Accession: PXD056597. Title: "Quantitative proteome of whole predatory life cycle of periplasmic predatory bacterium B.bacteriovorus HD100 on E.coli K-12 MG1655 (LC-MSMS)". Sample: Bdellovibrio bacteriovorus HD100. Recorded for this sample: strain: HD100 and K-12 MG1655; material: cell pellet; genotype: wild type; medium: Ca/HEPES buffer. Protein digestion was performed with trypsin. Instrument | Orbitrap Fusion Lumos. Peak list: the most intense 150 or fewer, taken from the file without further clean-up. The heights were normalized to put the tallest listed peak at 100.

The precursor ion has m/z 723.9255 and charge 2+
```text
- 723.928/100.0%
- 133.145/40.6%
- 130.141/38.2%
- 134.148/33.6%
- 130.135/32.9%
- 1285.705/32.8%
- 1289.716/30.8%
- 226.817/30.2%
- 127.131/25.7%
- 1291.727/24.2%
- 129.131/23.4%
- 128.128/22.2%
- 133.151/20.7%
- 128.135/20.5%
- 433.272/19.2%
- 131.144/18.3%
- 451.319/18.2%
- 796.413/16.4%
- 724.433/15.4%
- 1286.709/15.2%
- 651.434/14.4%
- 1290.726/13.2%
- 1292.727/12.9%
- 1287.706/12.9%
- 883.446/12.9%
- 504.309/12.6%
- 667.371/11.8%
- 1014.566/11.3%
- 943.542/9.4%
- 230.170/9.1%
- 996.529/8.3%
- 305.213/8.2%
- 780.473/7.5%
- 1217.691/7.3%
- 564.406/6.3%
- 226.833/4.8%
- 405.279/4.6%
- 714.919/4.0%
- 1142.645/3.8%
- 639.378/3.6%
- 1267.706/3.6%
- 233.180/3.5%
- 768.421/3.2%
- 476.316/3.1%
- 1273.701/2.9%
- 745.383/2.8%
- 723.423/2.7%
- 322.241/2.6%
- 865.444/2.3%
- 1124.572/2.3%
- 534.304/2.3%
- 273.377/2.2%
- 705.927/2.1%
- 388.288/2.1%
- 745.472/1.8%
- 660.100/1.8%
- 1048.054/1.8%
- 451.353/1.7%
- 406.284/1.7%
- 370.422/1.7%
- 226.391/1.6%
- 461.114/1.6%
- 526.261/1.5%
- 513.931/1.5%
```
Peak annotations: y1 +K[+304.2071] at 451.319 | y2 +L at 564.406 | y3 +S at 651.434 | y4 +E at 780.473 | y5 +Y at 943.542 | b1 +[+304.2071]-Q at 433.272 | b2 +A at 504.309 | b3 +Y at 667.371 | b4 +E at 796.413 | b5 +S at 883.446 | b6 +L at 996.529 | a1 at 405.279 | a2 at 476.316 | a3 at 639.378 | a4 at 768.421 | p-H2O^2+ at 714.919 | p^2+ at 723.928 | intact tag at 305.213 | tag reporter at 127.131 | tag reporter at 128.128 | tag reporter at 128.135 | tag reporter at 129.131 | tag reporter at 130.135 | tag reporter at 130.141 | tag reporter at 131.144 | tag reporter at 133.145 | tag reporter at 133.151 | tag reporter at 134.148 | a1 13C at 406.284 | p^2+ 13C at 724.433
Likeliest peptide: [+304.2071]-QAYESLK[+304.2071] (confidence 0.99)
Modifications: a TMTpro tag on the N-terminus and a TMTpro tag on K7 | Formula: C53[13C]14H109N11[15N]4O19 | Monoisotopic mass: 1445.8375 Da | Error: -0.7 ppm | Matched intensity: 69% | Backbone bonds with an ion: 6 of 6 | Organism: Bdellovibrio bacteriovorus | Precursor neutral mass: 1445.836 Da | Residues the ladder does not order: none